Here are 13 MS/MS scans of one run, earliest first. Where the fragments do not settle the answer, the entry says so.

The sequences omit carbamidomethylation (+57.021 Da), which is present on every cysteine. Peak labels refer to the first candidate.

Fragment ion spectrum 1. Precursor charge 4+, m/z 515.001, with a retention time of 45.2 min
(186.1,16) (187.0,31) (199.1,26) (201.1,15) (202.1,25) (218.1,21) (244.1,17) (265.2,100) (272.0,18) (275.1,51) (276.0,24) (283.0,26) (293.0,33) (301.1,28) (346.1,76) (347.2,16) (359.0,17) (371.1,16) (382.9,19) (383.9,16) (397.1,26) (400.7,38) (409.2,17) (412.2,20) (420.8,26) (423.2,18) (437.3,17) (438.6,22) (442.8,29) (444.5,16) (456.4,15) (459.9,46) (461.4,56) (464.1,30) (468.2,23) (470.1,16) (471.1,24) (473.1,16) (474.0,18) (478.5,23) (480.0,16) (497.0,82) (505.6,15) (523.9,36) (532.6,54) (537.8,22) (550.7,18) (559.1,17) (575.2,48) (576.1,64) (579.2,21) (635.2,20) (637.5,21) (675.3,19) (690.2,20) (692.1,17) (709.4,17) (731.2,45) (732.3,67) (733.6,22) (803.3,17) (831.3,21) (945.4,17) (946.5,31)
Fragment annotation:
- 218.1: y2 +AK
- 275.1: y3 +G
- 346.1: y4 +A
- 576.1: y6 +DN[+0.9840]
- 675.3: y7 +V
- 732.3: y8 +G
- 946.5: y10 +DV
- 474.0: y10²⁺
- 537.8: y11²⁺ +K
- 733.6: y14²⁺ +YDI
- 293.0: b2 +YE
- 464.1: b4 +NG
- 692.1: b12²⁺
- 201.1: y2-NH3
- 575.2: b5-NH3
- 265.2: a2
Likeliest peptide: YENGKYDIKDVGVDN[+0.9840]AGAK
Probability: 95%
Chemical formula: C89H137N23O33 | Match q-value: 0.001

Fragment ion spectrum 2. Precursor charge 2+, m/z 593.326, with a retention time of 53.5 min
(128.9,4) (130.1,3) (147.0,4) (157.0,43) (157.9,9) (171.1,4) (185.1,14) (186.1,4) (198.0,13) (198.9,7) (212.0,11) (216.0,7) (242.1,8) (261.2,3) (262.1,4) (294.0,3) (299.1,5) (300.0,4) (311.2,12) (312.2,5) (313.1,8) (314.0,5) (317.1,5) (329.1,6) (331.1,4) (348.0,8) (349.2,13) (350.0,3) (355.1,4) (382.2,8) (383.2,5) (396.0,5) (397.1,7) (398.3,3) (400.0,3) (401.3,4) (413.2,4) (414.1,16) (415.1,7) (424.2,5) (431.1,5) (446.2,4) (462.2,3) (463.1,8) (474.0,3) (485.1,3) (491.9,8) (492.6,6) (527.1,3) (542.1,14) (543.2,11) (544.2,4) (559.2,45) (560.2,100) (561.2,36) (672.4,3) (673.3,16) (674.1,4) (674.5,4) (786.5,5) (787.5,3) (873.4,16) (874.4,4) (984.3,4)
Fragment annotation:
- 147.0: y1 +K
- 262.1: y2 +N[+0.9840]
- 349.2: y3 +S
- 463.1: y4 +N
- 560.2: y5 +P
- 673.3: y6 +I
- 786.5: y7 +L
- 873.4: y8 +S
- 185.1: b2 +AL
- 313.1: b3 +Q
- 331.1: y3-H2O
- 446.2: y4-NH3
- 542.1: y5-H2O
- 382.2: b4-H2O
- 157.0: a2
- 561.2: y5 M+1
- 674.1: y6 M+1
- 874.4: y8 M+1
Likeliest peptide: ALQSLIPNSN[+0.9840]K
Probability: 80%
Competing matches: ALQSLIPN[+0.9840]SNK [15%]
The peaks do not settle the modification site.

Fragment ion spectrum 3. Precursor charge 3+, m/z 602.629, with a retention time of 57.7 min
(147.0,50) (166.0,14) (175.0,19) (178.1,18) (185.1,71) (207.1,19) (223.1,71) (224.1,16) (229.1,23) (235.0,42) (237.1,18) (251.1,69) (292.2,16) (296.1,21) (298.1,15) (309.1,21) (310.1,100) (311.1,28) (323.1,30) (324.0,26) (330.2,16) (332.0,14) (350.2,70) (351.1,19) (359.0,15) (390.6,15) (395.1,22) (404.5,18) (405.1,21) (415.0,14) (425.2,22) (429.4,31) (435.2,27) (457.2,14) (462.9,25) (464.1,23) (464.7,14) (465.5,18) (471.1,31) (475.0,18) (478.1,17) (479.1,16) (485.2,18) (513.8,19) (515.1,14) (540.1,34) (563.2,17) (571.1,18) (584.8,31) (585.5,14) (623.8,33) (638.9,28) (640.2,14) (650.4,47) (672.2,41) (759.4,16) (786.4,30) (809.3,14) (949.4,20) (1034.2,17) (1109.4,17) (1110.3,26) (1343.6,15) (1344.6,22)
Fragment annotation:
- 147.0: y1 +K
- 310.1: y2 +Y
- 425.2: y3 +D
- 540.1: y4 +N[+0.9840]
- 786.4: y6 +FV
- 949.4: y7 +Y
- 1109.4: y8 +C
- 623.8: y9²⁺ +H
- 1343.6: y10 +P
- 672.2: y10²⁺
- 350.2: b3 +LVH
- 429.4: b7²⁺
- 584.8: b9²⁺ +YF
- 292.2: y2-H2O
- 185.1: a2
- 435.2: a4
- 351.1: b3 M+1
Likeliest peptide: LVHLPHCYFVN[+0.9840]DYK
Probability: 99%
Chemical formula: C85H120N20O22S | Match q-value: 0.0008

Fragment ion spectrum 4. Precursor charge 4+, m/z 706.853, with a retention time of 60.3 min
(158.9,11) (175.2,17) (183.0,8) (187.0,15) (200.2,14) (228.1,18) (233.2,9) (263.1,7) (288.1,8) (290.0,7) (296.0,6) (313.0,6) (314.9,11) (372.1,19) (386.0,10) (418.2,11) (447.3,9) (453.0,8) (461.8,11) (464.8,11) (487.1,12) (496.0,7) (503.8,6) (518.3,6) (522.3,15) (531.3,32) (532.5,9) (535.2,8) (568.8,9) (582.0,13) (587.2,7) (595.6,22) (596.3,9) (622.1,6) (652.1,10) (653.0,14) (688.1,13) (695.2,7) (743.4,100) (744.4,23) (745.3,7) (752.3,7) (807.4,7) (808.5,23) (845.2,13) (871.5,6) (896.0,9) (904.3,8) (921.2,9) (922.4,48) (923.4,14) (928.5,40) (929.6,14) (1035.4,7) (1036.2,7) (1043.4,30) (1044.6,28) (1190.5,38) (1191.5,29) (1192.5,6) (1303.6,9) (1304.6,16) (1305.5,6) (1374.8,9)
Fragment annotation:
- 175.2: y1 +R
- 290.0: y2 +D
- 418.2: y3 +K
- 531.3: y4 +L
- 743.4: y6 +PD
- 372.1: y6²⁺
- 871.5: y7 +Q
- 928.5: y8 +G
- 464.8: y8²⁺
- 1043.4: y9 +D
- 522.3: y9²⁺
- 1190.5: y10 +F
- 1303.6: y11 +L
- 1374.8: y12 +A
- 688.1: y12²⁺
- 845.2: y15²⁺ +GEQ
- 228.1: b2 +LN
- 535.2: b5 +IGH
- 807.4: b8 +SNA
- 922.4: b9 +N[+0.9840]
- 461.8: b9²⁺
- 1035.4: b10 +I
- 568.8: b11²⁺ +T
- 1304.6: b13-H2O
- 653.0: b13-H2O²⁺
- 200.2: a2
- 744.4: y6 M+1
- 923.4: b9 M+1
- 929.6: y8 M+1
- 1191.5: y10 M+1
- 1305.5: b13-H2O M+1
Likeliest peptide: LNIGHSNAN[+0.9840]ITGEQALFDGQPDLKDR
Probability: 55%
Competing matches: LNIGHSN[+0.9840]ANITGEQALFDGQPDLKDR [40%]
The peaks do not settle the modification site.

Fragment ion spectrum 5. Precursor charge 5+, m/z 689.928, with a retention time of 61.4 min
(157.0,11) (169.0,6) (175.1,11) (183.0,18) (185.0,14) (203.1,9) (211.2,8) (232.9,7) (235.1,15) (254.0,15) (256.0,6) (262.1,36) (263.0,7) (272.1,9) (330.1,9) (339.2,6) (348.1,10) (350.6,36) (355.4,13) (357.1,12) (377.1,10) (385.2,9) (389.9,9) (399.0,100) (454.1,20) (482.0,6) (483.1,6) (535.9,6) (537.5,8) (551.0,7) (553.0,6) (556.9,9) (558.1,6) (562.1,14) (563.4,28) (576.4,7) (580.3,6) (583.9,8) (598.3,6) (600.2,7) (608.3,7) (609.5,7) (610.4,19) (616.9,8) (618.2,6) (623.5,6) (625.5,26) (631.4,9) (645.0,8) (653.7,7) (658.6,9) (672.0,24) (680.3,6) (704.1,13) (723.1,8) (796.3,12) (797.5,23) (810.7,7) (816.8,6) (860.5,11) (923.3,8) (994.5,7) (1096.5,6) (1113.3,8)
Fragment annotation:
- 262.1: y2 +SR
- 377.1: y3 +N[+0.9840]
- 350.6: y6²⁺ +HAD
- 399.0: y7²⁺ +P
- 1113.3: y11
- 704.1: y14²⁺ +GVH
- 816.8: y16²⁺ +LI
- 860.5: y17²⁺ +S
- 631.4: y19³⁺ +TA
- 272.1: b3 +SSP
- 385.2: b4 +L
- 1096.5: y11-NH3
- 254.0: b3-H2O
- 157.0: b2-H2O or y1-H2O
- 175.1: y1 or b2
Likeliest peptide: SSPLPSYYSPATTTTTASLIGVHGSGDPHADN[+0.9840]SR
Probability: 90%
Chemical formula: C147H225N41O55 | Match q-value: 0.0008

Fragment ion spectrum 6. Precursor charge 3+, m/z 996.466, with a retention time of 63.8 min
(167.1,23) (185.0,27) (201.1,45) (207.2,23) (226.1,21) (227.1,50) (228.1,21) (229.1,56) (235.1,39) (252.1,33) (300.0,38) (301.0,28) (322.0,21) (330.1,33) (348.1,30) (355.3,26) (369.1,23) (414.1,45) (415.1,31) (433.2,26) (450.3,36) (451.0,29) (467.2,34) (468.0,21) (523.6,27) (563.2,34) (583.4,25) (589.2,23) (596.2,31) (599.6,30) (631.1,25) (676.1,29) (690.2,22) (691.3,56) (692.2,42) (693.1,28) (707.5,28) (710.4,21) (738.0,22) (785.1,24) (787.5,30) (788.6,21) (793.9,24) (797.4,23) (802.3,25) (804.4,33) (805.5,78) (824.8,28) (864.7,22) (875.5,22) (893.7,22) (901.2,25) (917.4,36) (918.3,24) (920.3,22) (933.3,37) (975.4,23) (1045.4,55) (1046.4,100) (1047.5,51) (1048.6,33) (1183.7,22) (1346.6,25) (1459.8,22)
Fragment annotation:
- 227.1: b2 +IL
- 355.3: b3 +Q
- 589.2: b5 +PH
- 676.1: b6 +S
- 804.4: b7 +Q
- 917.4: b8 +I
- 1045.4: b10 +GA
- 523.6: b10²⁺
- 1459.8: b14
- 226.1: y2-H2O
- 787.5: b7-NH3
- 918.3: b8 M+1
Likeliest peptide: ILQPHSQIGAPMADPSYLCYYHNSQP
Probability: 60%
Competing matches: ILQPHSQ[+0.9840]IGAPMANPSYLCYYHNSQP [15%]
The evidence is split between these peptides.

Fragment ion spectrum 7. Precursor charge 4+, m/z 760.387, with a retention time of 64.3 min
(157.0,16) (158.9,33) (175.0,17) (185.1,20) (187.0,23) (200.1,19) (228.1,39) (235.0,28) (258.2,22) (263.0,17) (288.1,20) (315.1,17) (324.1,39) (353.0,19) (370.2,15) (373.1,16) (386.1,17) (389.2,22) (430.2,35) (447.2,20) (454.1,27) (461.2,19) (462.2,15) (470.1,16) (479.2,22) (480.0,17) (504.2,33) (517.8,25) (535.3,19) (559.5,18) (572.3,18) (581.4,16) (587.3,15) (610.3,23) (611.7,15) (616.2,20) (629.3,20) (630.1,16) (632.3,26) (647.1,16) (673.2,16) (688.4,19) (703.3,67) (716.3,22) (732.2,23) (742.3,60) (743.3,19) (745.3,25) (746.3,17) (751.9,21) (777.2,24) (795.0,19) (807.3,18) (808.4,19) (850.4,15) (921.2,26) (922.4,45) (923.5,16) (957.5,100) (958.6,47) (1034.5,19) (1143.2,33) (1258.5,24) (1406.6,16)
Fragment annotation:
- 389.2: y3 +RIT
- 504.2: y4 +D
- 632.3: y5 +K
- 745.3: y6 +L
- 373.1: y6²⁺
- 957.5: y8 +PD
- 479.2: y8²⁺
- 572.3: y10²⁺ +GQ[+0.9840]
- 1258.5: y11 +D
- 703.3: y12²⁺ +F
- 1406.6: y26²⁺
- 228.1: b2 +LN
- 535.3: b5 +IGH
- 807.3: b8 +SNA
- 921.2: b9 +N
- 461.2: b9²⁺
- 1034.5: b10 +I
- 517.8: b10²⁺
- 324.1: b3-NH3
- 716.3: b14-H2O²⁺
- 751.9: b15-H2O²⁺
- 808.4: b16-H2O²⁺
- 200.1: a2
- 370.2: a4
- 1143.2: y10 or y21-H2O²⁺
- 958.6: y8 M+1
Likeliest peptide: LNIGHSNANITGEQALFDGQ[+0.9840]PDLKDRIT
Probability: 60%
Competing matches: LNIGHSNANITGEQALFDGQPDLKDRIT at M+1 [25%]
The extra dalton could be deamidation or an isotope peak.

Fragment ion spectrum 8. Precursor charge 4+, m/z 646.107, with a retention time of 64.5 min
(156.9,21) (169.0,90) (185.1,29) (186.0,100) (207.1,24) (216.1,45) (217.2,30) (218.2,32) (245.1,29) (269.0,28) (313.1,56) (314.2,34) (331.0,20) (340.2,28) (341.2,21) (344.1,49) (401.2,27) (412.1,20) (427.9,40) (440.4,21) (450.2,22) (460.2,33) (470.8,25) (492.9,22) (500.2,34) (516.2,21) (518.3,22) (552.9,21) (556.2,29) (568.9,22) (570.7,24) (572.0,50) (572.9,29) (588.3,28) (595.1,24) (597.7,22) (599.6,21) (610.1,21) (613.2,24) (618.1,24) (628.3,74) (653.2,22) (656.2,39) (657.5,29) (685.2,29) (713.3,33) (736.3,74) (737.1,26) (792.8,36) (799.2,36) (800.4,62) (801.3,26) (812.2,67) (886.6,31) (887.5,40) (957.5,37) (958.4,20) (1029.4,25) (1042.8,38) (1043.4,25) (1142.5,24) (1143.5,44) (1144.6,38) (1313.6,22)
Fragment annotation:
- 218.2: y2 +AK
- 460.2: y4 +EL
- 588.3: y5 +K
- 800.4: y7 +PN[+0.9840]
- 887.5: y8 +S
- 1029.4: y10 +AA
- 1143.5: y11 +N
- 1313.6: y13 +GI
- 657.5: y13²⁺
- 736.3: y15²⁺ +SA
- 792.8: y16²⁺ +L
- 1042.8: y21²⁺
- 186.0: b2 +GQ
- 450.2: b9²⁺
- 599.6: b12²⁺ +VLS
- 169.0: b2-NH3
- 801.3: y7 M+1
- 1144.6: y11 M+1
Likeliest peptide: GQPSKPFVGVLSAGINAASPN[+0.9840]KELAK
Probability: 95%
Chemical formula: C115H189N31O36 | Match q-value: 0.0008

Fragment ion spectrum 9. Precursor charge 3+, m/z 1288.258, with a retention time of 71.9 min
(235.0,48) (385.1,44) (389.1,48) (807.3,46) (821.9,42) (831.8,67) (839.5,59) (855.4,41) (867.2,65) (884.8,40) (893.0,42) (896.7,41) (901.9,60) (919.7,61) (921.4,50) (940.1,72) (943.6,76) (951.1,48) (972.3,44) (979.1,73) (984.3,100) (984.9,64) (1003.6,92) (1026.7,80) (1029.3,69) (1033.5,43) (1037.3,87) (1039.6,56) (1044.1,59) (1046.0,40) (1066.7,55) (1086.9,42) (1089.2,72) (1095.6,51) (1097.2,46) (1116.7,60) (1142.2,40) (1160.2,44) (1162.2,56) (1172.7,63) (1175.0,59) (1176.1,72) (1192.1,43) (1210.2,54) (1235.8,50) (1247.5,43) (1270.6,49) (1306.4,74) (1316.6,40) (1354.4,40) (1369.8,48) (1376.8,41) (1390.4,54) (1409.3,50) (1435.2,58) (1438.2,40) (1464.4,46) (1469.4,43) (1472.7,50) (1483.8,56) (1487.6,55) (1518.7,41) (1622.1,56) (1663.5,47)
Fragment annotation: none
Likeliest peptide: no peptide assigned

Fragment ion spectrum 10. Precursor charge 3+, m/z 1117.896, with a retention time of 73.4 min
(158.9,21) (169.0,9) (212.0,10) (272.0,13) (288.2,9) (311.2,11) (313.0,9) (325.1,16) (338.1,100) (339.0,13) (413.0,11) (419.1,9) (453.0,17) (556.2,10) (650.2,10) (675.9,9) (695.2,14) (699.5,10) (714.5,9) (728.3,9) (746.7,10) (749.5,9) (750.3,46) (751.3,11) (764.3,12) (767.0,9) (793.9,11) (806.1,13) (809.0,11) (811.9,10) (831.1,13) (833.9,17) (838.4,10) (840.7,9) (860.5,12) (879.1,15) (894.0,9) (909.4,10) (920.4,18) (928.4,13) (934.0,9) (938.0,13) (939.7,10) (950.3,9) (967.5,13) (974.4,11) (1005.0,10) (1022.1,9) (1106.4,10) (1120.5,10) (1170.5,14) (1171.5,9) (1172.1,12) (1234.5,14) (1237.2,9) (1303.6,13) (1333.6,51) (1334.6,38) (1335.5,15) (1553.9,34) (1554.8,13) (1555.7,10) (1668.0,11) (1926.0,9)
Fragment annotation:
- 338.1: y2 +YR
- 453.0: y3 +D
- 750.3: y6 +PTV
- 920.4: y8 +GL
- 1333.6: y12
- 1553.9: y14 +GY
- 272.0: b3 +LGT
- 419.1: b4 +M[+15.9949]
- 650.2: b6 +AC
- 806.1: b7 +R
- 974.4: b9 +PA
- 1170.5: b11 +PV
- 699.5: b13²⁺ +QV
- 928.4: b17²⁺
- 833.9: y15²⁺ or b15-H2O²⁺
- 158.9: imm(W)
- 751.3: y6 M+1
- 1171.5: b11 M+1
- 1334.6: y12 M+1
- 1554.8: y14 M+1
Likeliest peptide: LGTM[+15.9949]ACRPAPVQVTWIGYPNTTGLPTVDYR at M+1
Probability: 98%
Chemical formula: C149H232N40O44S2 | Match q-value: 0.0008

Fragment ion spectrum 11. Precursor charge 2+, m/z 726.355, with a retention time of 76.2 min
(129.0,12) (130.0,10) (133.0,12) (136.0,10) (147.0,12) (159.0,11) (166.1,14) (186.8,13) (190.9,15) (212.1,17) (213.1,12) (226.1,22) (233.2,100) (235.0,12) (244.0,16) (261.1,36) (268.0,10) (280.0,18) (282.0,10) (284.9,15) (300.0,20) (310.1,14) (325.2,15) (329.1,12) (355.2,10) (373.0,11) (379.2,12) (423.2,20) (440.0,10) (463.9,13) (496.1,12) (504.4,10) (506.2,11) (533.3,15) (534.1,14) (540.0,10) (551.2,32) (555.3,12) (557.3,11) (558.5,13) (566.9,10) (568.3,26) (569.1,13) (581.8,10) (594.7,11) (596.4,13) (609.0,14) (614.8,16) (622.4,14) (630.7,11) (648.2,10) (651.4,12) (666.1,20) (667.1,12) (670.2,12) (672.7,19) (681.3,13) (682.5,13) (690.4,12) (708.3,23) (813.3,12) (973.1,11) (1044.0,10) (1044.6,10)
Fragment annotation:
- 147.0: y1 +K
- 310.1: y2 +Y
- 423.2: y3 +L
- 551.2: y4 +Q
- 813.3: y6 +FN[+0.9840]
- 596.4: y9²⁺ +FAC
- 261.1: b2 +FI
- 129.0: y1-H2O
- 533.3: y4-H2O
- 233.2: a2
- 136.0: imm(Y)
Likeliest peptide: FIFACFN[+0.9840]QLYK
Probability: 95%
Chemical formula: C71H98N14O17S | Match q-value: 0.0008

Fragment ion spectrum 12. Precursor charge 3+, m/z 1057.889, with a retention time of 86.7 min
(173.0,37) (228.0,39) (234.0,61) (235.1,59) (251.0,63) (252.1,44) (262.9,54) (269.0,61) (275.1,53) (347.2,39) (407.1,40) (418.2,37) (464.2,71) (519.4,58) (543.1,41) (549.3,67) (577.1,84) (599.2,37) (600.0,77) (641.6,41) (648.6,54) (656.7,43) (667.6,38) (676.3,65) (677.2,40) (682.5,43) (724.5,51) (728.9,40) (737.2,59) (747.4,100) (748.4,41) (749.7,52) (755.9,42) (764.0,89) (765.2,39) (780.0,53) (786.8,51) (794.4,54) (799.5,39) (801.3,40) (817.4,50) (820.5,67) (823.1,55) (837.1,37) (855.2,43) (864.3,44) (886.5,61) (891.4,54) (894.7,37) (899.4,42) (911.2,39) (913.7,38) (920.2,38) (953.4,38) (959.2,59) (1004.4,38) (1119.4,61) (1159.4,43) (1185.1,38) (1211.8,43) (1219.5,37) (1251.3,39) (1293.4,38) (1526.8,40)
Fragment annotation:
- 234.0: y2 +SK
- 347.2: y3 +L
- 418.2: y4 +A
- 519.4: y5 +T
- 820.5: y8 +SDV
- 891.4: y9 +A
- 1004.4: y10 +L
- 1119.4: y11 +D
- 464.2: b5
- 577.1: b6 +L
- 676.3: b7 +V
- 747.4: b8 +A
- 682.5: b13²⁺
- 1526.8: b14 +Y
- 764.0: b14²⁺
- 748.4: b8 M+1
Likeliest peptide: VGLGHLVAKN[+0.9840]EDEYVQLSVDLASDVTALSK
Probability: 75%

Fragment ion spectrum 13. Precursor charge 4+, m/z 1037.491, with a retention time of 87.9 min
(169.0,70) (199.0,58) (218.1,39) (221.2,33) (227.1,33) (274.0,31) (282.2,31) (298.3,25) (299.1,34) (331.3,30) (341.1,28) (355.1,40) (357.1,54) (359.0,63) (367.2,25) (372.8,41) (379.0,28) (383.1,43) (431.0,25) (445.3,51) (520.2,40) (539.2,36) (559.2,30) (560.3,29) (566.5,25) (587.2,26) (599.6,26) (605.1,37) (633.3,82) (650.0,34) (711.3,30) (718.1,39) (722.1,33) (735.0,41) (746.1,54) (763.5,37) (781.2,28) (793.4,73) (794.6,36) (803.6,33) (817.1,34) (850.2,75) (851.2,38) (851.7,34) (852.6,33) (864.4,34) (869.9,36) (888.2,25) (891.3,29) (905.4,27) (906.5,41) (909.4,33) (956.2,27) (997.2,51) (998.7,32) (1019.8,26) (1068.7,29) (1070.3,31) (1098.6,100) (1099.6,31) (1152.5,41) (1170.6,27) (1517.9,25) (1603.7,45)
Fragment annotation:
- 218.1: y2 +AK
- 331.3: y3 +L
- 445.3: y4 +N
- 559.2: y5 +N
- 793.4: y7 +SF
- 850.2: y8 +G
- 997.2: y9 +F
- 1098.6: y10 +T
- 599.6: y11²⁺ +V
- 1603.7: y15
- 633.3: b5
- 906.5: b7 +LC
- 1170.6: b9 +YT
- 888.2: b7-H2O
- 298.3: a3
- 794.6: y7 M+1
- 851.2: y8 M+1
- 1099.6: y10 M+1
Likeliest peptide: LPDCFLCYTPSPEAGPVCPTPALSN[+0.9840]GFVTFGSFNNLAK
Probability: 65%
Competing matches: LPDCFLCYTPSPEAGPVCPTPALSNGFVTFGSFNNLAK at M+1 [20%]
The extra dalton could be deamidation or an isotope peak.

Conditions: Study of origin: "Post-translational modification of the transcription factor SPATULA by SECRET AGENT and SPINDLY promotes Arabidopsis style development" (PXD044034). Organism: Arabidopsis thaliana. The sample: material: inflorescence. The peptides result from digestion with trypsin. The spectra come from Orbitrap Fusion, and fragmentation was by HCD. Fragment masses are of low resolution, good to about 0.5 m/z.